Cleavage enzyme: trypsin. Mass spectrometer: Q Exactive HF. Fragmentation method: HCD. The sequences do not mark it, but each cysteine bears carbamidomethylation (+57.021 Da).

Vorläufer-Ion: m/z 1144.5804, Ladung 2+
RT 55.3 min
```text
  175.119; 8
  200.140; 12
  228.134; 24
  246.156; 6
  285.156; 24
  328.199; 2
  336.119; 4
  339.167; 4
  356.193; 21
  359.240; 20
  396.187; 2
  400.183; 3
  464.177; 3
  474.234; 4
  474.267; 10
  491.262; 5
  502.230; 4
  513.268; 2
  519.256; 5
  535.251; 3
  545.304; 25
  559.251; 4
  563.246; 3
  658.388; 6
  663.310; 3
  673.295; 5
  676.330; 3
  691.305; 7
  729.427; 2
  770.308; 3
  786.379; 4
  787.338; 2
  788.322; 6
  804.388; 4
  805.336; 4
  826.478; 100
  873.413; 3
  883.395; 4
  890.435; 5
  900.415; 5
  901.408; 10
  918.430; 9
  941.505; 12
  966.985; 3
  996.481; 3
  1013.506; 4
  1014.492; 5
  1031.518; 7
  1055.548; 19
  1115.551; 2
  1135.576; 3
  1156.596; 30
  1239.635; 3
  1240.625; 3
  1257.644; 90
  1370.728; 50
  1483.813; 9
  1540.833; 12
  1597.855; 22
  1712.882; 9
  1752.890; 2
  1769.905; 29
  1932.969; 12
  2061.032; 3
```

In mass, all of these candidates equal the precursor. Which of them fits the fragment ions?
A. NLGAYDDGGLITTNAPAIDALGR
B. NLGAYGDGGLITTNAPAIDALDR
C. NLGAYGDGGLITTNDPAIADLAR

Answer: C
Match counts for b and y ions: 9 for A, 23 for B and 28 for C.

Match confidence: 99%
Explained peaks:
y1	175.12
y2	246.16
y3	359.24
y4	474.27
y5	545.30
y6	658.39
y7	729.43
y8	826.48
y9	941.51
y10	1055.55
y11	1156.60
y12	1257.64
y13	1370.73
y14	1483.81
y15	1540.83
y16	1597.86
y17	1712.88
y18	1769.91
y19	1932.97
y19++	966.99
y21	2061.03
b2	228.13
b3	285.16
b4	356.19
b5	519.26
b7	691.31
b10	918.43
b11	1031.52
y12-H2O	1239.64
y12-NH3	1240.63
y18-NH3	1752.89
b4-NH3	339.17
b5-NH3	502.23
b6-NH3	559.25
b7-H2O	673.30
b9-H2O	787.34
b9-NH3	788.32
b10-H2O	900.42
b10-NH3	901.41
b11-H2O	1013.51
b11-NH3	1014.49
a2	200.14
a4	328.20
a5	491.26
a7	663.31
a10	890.44
precursor-H2O++	1135.58
internal YGD	336.12